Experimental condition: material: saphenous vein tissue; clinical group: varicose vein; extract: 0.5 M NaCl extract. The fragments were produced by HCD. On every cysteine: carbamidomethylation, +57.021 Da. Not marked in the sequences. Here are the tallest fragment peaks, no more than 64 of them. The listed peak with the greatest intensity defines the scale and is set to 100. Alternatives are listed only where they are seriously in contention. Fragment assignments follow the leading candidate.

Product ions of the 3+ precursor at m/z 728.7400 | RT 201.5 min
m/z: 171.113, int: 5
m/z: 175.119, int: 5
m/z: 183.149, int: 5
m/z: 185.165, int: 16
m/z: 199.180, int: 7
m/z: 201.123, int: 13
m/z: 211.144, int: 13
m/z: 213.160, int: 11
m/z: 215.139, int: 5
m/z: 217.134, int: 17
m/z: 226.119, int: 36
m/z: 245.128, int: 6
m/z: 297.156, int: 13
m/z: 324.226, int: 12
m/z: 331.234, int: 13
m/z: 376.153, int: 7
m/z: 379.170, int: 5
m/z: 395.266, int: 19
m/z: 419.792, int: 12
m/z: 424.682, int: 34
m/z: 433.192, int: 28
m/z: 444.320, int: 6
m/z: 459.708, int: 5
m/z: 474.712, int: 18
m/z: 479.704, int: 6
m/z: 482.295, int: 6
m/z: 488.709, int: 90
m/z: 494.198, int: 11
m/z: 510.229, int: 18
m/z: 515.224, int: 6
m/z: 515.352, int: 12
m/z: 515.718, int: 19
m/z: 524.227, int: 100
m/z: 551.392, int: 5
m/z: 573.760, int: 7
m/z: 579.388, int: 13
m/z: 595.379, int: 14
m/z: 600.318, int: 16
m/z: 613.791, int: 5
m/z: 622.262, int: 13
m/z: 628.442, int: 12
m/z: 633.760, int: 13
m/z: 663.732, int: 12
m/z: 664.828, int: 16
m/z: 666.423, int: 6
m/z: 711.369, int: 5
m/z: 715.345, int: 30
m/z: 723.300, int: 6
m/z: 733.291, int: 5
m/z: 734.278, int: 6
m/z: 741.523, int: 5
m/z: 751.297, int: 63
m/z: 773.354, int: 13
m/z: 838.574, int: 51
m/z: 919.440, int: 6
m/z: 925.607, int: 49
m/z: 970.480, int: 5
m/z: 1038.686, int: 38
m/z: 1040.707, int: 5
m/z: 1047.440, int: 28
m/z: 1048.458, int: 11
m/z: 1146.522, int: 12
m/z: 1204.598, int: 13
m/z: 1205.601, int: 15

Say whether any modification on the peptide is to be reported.
No, none to report.

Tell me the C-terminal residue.
K, that is, lysine.

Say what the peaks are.
  524.23 b(10)++
  488.71 b(9)++
  751.30 b(7)
  838.57 y(8)
  925.61 y(9)
  1038.69 y(10)
  226.12 internal PQ
  424.68 b(8)++
  1047.44 b(10)
  515.72 b(10)-NH3++
  395.27 internal PLIA
  185.17 internal VL-CO
  201.12 internal LS
  579.39 internal PLIAIA
  622.26 b(6)
  331.23 y(3)
  297.16 internal PQA
  211.14 internal PL
  324.23 internal PLI
  628.44 y(6)
  515.35 y(5)
  419.79 y(8)++
  1146.52 b(11)
  494.20 b(5)
  213.16 internal VL
  376.15 b(7)++
  573.76 b(11)++
  723.30 a(7)
  479.70 b(9)-H2O++
  515.22 b(10)-H2O++
  734.28 b(7)-NH3
  444.32 y(4)
  741.52 y(7)
  183.15 internal PL-CO
  171.11 internal AV
  733.29 b(7)-H2O
  379.17 b(4)

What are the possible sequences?
PSGHDQEPQAVLSPLIAIALK
Match probability: 0.99

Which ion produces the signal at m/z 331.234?
Peak at m/z 331.234, assigned y(3): the last 3 residues (ALK), charge 1+.

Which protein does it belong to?
Phosphoglucomutase-like protein 5 (PGM5, Q15124), residues 530 to 550.

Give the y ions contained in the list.
y3, y4, y5, y6, y7, y8, y9 and y10.

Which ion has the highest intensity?
Ion: b(10)++. m/z: 524.227. Corresponds to the first 10 residues (PSGHDQEPQA), charge 2+.